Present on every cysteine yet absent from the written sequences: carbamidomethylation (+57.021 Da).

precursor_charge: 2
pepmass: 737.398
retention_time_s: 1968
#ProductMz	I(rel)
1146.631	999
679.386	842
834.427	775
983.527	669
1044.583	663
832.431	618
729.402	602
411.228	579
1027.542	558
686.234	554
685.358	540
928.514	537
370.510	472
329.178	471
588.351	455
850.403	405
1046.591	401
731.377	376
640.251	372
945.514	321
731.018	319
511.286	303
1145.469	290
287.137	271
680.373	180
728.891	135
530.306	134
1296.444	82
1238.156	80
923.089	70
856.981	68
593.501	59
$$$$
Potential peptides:
1. TNLTVLTNAWVNK - 99%
Chemical formula: C66H108N18O20 | Calculated mass: 1472.7987 Da | Explained intensity: 32% | Bonds covered: 6 of 12 | Protein: Glucose-methanol-choline oxidoreductase N-terminal domain-containing protein (PDIGIT_LOCUS13166, A0A9W4UQ24) | Residues: 218-230 | Organism: Periconia digitata | Neutral mass: 1472.781 Da
What each peak is:
mz,ion
731.377,y6
832.431,y7
945.514,y8
1044.583,y9
329.178,b3
928.514,b9
1027.542,y9-NH3
511.286,b5-H2O
728.891,precursor-NH3^2
287.137,internal TNA

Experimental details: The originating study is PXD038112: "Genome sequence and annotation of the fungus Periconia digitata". The sample analysed here came from Periconia digitata. Experimental condition: strain: Y3 (CNCM I-4278); material: mycelium. Peptides were produced with trypsin as the protease. MS used: timsTOF Pro.